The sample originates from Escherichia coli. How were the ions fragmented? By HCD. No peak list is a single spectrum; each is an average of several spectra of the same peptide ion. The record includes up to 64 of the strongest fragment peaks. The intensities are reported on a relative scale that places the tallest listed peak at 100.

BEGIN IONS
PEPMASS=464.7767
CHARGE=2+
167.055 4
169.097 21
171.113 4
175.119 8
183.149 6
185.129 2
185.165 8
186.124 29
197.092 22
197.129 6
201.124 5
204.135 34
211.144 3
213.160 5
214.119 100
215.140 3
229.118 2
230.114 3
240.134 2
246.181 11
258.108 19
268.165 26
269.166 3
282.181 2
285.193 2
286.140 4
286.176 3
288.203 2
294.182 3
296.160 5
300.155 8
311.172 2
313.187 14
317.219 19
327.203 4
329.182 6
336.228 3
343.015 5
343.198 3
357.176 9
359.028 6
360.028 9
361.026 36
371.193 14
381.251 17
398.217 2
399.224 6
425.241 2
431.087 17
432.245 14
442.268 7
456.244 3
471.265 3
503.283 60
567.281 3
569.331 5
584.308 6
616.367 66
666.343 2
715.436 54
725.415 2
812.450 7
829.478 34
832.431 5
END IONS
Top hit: VNVLADAVK (0.99)
Mods: none; Formula: C41H73N11O13; Explained intensity: 65%; Source protein: Chaperonin GroEL (groEL, P0A6F5); Residues: 20-28; Species: Escherichia coli; Order taken from the database: V8-K9
Matched peaks: b2 at 214.119, y6 at 616.367, y5 at 503.283, y7 at 715.436, y8 at 829.478, a2 at 186.124, b2-NH3 at 197.092, int. ADA at 258.108, y3 at 317.219, b3 at 313.187, int. LADA at 371.193, y4 at 432.245, y2 at 246.181, int. ADAV at 357.176, int. VL-CO at 185.165, int. LAD at 300.155, y8-NH3 at 812.450, int. VLAD at 399.224, b3-NH3 at 296.160, int. VL at 213.160, int. NVL at 327.203, int. DAV at 286.140, int. AV at 171.113, int. LA at 185.129, a3 at 285.193, b7-NH3 at 666.343